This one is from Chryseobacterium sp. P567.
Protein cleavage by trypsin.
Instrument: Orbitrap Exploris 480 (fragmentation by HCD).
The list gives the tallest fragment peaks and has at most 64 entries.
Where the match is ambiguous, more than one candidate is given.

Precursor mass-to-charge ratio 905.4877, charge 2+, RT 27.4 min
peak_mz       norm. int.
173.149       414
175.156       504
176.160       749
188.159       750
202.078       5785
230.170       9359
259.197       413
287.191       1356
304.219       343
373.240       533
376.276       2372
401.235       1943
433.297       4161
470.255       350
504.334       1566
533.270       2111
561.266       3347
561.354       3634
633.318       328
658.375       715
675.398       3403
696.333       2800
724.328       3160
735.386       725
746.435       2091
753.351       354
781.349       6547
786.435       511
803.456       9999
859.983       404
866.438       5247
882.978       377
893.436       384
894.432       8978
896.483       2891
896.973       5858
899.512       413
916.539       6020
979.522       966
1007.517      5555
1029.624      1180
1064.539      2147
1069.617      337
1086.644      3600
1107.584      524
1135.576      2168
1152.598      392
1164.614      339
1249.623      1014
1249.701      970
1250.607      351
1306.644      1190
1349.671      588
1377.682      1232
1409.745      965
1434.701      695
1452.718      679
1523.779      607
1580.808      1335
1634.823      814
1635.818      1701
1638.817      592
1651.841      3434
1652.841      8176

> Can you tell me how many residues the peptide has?
The peptide is 14 residues long.

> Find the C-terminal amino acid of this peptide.
Lysine (K)

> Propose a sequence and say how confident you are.
(+229.16)-GNC(+57.02)YGIIGANGAGK(+229.16)
Probability: 99%
Lower-ranked matches: none close

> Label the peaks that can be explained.
230.170 = cleaved tag | 259.197 = a(1)+ | 287.191 = b(1)+ | 373.240 = a(2)+ | 376.276 = y(1)+ | 401.235 = b(2)+ | 433.297 = y(2)+ | 504.334 = y(3)+ | 533.270 = a(3)+ | 561.266 = b(3)+ | 561.354 = y(4)+ | 658.375 = y(5)-NH3+ | 675.398 = y(5)+ | 696.333 = a(4)+ | 724.328 = b(4)+ | 746.435 = y(6)+ | 753.351 = a(5)+ | 781.349 = b(5)+ | 786.435 = y(7)-NH3+ | 803.456 = y(7)+ | 866.438 = a(6)+ | 894.432 = b(6)+ | 896.483 = parent-H2O++ | 896.973 = parent-NH3++ | 899.512 = y(8)-NH3+ | 916.539 = y(8)+ | 979.522 = a(7)+ | 1007.517 = b(7)+ | 1029.624 = y(9)+ | 1064.539 = b(8)+ | 1069.617 = y(10)-NH3+ | 1086.644 = y(10)+ | 1107.584 = a(9)+ | 1135.576 = b(9)+ | 1249.623 = b(10)+ | 1249.701 = y(11)+ | 1306.644 = b(11)+ | 1377.682 = b(12)+ | 1409.745 = y(12)+ | 1434.701 = b(13)+ | 1523.779 = y(13)+

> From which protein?
Probable ATP-binding protein YbiT (EG352_17465, A0AAD1DX06, Chryseobacterium indologenes), residues 27 to 40; it is shared, with other genes numbering 4.

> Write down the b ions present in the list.
b1, b2, b3, b4, b5, b6, b7, b8, b9, b10, b11, b12 and b13.

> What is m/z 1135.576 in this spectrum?
The ion b(9)+ gives the peak at m/z 1135.576; it corresponds to the first 9 residues (GNCYGIIGA), charge 1+.